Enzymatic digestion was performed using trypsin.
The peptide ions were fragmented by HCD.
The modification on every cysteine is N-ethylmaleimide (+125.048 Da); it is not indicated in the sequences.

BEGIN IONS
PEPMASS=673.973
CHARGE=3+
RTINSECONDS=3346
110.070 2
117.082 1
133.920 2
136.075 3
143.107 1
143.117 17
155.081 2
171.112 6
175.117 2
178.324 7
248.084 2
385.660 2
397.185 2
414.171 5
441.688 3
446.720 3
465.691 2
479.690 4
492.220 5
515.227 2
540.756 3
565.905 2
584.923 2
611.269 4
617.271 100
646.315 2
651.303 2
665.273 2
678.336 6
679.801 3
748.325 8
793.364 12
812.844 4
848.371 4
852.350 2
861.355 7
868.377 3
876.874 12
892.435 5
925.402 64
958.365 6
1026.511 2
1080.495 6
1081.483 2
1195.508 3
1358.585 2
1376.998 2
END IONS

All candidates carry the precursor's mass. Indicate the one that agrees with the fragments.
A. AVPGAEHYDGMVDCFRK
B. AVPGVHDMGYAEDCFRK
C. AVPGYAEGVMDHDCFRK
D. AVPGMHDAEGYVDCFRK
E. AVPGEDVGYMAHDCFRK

Answer: A

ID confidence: very strong
Assigned peaks:
ion	m/z
y15³⁺	617.271
y15²⁺	925.402
a2	143.117
y5	793.364
y14²⁺	876.874
y11²⁺	748.325
y8	1080.495
y4	678.336
b2	171.112
y6	892.435
internal-PGAEH	492.220
y12²⁺	812.844
y13²⁺	848.371
imm(Y)	136.075
y8²⁺	540.756
y9	1195.508
y6²⁺	446.720
y10²⁺	679.801
y14-NH3²⁺	868.377
y14³⁺	584.923
y10	1358.585
internal-PG	155.081
imm(H)	110.070
y5²⁺	397.185